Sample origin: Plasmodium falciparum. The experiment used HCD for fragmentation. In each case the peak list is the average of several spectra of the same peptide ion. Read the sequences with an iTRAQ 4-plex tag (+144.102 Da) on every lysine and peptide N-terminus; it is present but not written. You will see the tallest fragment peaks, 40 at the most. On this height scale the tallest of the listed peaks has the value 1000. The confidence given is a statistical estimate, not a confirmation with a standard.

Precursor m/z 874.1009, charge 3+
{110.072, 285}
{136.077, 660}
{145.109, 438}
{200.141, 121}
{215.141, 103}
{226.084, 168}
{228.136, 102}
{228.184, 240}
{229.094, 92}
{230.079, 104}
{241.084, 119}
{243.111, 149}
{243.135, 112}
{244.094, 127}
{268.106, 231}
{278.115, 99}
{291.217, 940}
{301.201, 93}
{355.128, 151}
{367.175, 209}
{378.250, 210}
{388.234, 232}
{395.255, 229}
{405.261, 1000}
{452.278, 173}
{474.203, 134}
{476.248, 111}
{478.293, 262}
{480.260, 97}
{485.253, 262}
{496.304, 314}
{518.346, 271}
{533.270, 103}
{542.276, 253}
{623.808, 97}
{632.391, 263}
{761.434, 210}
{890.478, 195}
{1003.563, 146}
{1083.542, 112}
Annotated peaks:
110.07: immonium H
136.08: immonium Y
145.11: cleaved tag
200.14: int(NI-28)
215.14: int(EL-28)
226.08: int(EN-18)
228.14: int(NI)
230.08: int(DN)
243.11: int(NQ)
243.14: int(EL)
244.09: int(EN)
278.12: int(NY)
291.22: y1
388.23: y2-17
395.26: b2
405.26: y2
474.20: int(PFGGD)
476.25: b8-18^2
478.29: b3-18
485.25: b8^2
496.30: b3
518.35: y3
533.27: b9-18^2
542.28: b9^2
623.81: b10^2
632.39: y4
761.43: y5
890.48: y6
1003.56: y7
1083.54: b9
Best candidate: IHTPFGGDNYNQELEENINK
Certainty: 0.99
Monoisotopic mass: 2619.2809 Da; Backbone bonds with an ion: 12 of 19